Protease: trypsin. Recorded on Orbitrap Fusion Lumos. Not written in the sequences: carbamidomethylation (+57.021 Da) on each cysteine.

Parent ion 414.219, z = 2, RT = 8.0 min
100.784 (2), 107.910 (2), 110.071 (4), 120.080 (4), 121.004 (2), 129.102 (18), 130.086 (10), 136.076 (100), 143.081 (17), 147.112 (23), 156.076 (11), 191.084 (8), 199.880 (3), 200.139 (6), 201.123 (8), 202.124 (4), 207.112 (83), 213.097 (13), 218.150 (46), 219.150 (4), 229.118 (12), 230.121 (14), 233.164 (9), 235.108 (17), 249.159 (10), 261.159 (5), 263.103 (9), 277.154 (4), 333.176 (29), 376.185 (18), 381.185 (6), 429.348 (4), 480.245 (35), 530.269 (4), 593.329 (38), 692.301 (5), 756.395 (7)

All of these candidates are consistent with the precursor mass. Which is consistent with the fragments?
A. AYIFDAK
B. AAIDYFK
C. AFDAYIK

A fits best. The b and y ion matches total 7 for A, 3 for B and 2 for C.

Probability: 99%
Marked peaks: y1 (147.112); y2 (218.150); y3 (333.176); y4 (480.245); y5 (593.329); y6 (756.395); b2 (235.108); y1-H2O (129.102); y1-NH3 (130.086); y2-H2O (200.139); y2-NH3 (201.123); a2 (207.112); internal IF-CO (233.164); internal YI-CO (249.159); internal IF (261.159); internal FD (263.103); internal YI (277.154); internal IFD (376.185); immonium F (120.080); immonium Y (136.076)